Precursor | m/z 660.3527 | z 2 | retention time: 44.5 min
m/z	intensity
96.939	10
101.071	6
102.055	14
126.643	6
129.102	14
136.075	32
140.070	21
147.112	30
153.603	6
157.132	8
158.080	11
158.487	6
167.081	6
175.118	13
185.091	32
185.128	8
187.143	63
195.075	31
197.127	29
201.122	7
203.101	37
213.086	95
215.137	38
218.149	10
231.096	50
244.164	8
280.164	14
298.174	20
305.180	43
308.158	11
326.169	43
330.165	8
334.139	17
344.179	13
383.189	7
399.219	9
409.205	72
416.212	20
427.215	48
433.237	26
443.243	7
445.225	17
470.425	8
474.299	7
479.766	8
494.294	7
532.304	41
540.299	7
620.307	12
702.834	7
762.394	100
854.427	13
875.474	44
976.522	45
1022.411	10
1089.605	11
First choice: ETLTLTEVQSAK (high, 99%)
Chemical formula: C56H98N14O22 | Precursor mass error: -5.4 ppm | Explained intensity: 67% | Residues whose order the peaks leave open: E1-T2, T6-E7
Fragment ions:
y1 +K	147.112
y2 +A	218.149
y3 +S	305.180
y4 +Q	433.237
y5 +V	532.304
y7 +TE	762.394
y8 +L	875.474
y9 +T	976.522
y10 +L	1089.605
b2 +ET	231.096
b3 +L	344.179
b4 +T	445.225
y1-H2O	129.102
y2-NH3	201.122
y4-NH3	416.212
y9-H2O++	479.766
b2-H2O	213.086
b3-H2O	326.169
b4-H2O	427.215
b5-H2O	540.299
a1	102.055
a2	203.101
internal TL-CO	187.143
internal TL-H2O	197.127
internal TL	215.137
internal TEV	330.165
imm Q	101.071

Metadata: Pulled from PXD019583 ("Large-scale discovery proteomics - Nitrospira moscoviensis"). Species of origin: Nitrospira moscoviensis. Sample details: run type: fraction series; strain: M-1; genome: NZ_CP011801.1; material: cells; medium: NOB mineral salts medium with nitrite; setting: membrane bioreactor, steady state; extract: soluble protein fraction, high pH reversed-phase fractionated; fraction: high pH fraction 2. Proteolysis was carried out with trypsin. The experiment used Q Exactive as its mass spectrometer.